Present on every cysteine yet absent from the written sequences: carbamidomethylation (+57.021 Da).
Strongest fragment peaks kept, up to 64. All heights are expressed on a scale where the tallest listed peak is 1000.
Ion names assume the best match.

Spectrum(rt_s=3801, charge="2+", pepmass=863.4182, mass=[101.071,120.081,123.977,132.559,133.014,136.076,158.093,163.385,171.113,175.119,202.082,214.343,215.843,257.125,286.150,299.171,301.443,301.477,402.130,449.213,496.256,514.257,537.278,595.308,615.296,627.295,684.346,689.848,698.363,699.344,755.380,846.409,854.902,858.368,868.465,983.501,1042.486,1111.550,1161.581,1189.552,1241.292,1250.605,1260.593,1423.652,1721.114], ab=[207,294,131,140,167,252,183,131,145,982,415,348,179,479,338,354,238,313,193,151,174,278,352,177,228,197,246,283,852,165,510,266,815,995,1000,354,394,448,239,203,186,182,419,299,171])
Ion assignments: imm. Q at 101.07, imm. F at 120.08, imm. Y at 136.08, y1-NH3 at 158.09, y1 at 175.12, b2 at 202.08, y2-NH3 at 286.15, y3-NH3 at 449.21, y4 at 537.28, y5 at 684.35, y11-NH3++ at 689.85, y11++ at 698.36, y6 at 755.38, precursor-NH3++ at 854.90, b7 at 858.37, y7 at 868.47, y8 at 983.50, b9 at 1042.49, y9 at 1111.55, b10 at 1189.55, y10-NH3 at 1250.61, b11 at 1260.59, b12 at 1423.65
ID: SNEQRQDIAFAYQR
P(correct): 0.99
Mods: none
Calculated monoisotopic mass: 1724.8230 Da
Share of listed intensity explained: 67%
Cleavages seen: 11 of 13
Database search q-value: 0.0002
Order taken from the database: S1-N2, Q4-R5

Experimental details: Sample origin: Sus scrofa domesticus. Enzymatic digestion was performed using trypsin. The mass spectrometer used was Q Exactive HF, with HCD as the fragmentation method.